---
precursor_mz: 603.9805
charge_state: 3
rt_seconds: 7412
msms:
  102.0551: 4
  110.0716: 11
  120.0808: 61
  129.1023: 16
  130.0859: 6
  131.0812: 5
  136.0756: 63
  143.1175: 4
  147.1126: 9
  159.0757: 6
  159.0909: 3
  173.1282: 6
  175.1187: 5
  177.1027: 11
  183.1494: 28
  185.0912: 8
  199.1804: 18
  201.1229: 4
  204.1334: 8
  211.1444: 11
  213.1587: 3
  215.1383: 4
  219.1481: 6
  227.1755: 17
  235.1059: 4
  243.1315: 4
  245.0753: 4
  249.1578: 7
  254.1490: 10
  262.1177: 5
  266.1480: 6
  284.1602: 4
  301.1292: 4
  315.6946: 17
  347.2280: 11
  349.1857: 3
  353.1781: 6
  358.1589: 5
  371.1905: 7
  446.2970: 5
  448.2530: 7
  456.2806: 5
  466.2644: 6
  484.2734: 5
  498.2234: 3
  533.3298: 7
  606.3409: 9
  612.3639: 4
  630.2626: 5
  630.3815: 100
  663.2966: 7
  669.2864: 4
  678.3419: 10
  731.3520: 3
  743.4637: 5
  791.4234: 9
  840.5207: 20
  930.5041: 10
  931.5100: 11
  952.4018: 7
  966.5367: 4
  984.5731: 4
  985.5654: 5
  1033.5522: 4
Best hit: ASLEDFYGSPIPSVSLK (99%)
Modified residues: none
Monoisotopic mass: 1808.9196 Da
Mass error: +0.0 ppm
Bonds covered: 10 of 16
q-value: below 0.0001
Protein's organism: Mus musculus
Measured neutral mass: 1808.920 Da
Stretches of unproven order: A1-S2, L3-F6, G8-S9, S15-L16
Fragment ions: 102.06 -> Imm-E | 120.08 -> Imm-F | 129.10 -> y1-H2O | 130.09 -> y1-NH3 | 131.08 -> a2 | 136.08 -> Imm-Y | 147.11 -> y1 | 159.08 -> b2 | 173.13 -> int. SL-CO | 183.15 -> int. PI-CO | 185.09 -> int. SP | 201.12 -> int. SL | 211.14 -> int. PI | 215.14 -> y4-NH3^2 | 243.13 -> int. LE | 245.08 -> int. ED | 254.15 -> b3-H2O | 266.15 -> int. PSV-H2O | 284.16 -> int. PSV | 315.69 -> y6^2 | 347.23 -> y3 | 358.16 -> int. LED | 371.19 -> int. PSVS | 446.30 -> y4 | 484.27 -> y10-NH3^2 | 498.22 -> b5-H2O | 533.33 -> y5 | 612.36 -> y6-H2O | 630.38 -> y6 | 663.30 -> b6 | 743.46 -> y7 | 840.52 -> y8 | 952.40 -> b9-H2O | 984.57 -> y10

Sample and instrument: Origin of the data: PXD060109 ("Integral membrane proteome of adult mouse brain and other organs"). Species: Mus musculus. Recorded for this sample: genotype: wild type; material: spleen; extract: integral membrane fraction (carbonate-extracted); time: adult. Proteins were cut into peptides with trypsin.